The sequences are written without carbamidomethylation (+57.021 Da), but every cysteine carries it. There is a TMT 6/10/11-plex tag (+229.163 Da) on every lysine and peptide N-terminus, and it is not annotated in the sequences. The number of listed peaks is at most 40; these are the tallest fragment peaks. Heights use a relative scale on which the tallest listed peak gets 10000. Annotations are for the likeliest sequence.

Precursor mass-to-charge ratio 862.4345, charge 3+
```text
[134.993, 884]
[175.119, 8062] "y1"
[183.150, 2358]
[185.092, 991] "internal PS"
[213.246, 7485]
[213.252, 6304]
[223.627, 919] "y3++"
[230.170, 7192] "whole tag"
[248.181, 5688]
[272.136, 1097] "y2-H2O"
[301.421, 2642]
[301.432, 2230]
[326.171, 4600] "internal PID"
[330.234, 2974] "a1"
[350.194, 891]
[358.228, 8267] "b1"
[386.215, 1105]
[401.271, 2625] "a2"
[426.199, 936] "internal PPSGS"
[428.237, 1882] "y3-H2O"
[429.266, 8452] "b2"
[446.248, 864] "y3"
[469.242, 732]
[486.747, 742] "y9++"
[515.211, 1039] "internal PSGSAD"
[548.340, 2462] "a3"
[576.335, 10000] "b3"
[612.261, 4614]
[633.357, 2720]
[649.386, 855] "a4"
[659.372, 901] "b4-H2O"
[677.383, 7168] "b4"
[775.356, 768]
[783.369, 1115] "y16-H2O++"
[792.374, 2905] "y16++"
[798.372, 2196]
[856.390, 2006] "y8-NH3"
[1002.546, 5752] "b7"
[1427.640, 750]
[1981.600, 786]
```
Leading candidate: QAFTPIDPPSGSADVSPAGDRDR
Posterior probability: 90%
Precursor mass error: +3.7 ppm
Matched intensity: 67%
Cleavages seen: 8 of 22
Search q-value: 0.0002
Protein's organism: Mus musculus
Residues whose order the peaks leave open: P5-D7, P8-D14, V15-D20, R21-D22

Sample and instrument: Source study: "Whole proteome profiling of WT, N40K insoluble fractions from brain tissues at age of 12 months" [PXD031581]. Biological source: Mus musculus. Sample details: run type: fraction series; material: hippocampus; time: 12 months of age; extract: RIPA-insoluble fraction (8 M urea, 2% SDS); tmt mix: wild type and N40K transgenic; fraction: 35. Protein digestion was performed with trypsin. The fragmentation method was HCD, and the measurements were made on Q Exactive HF.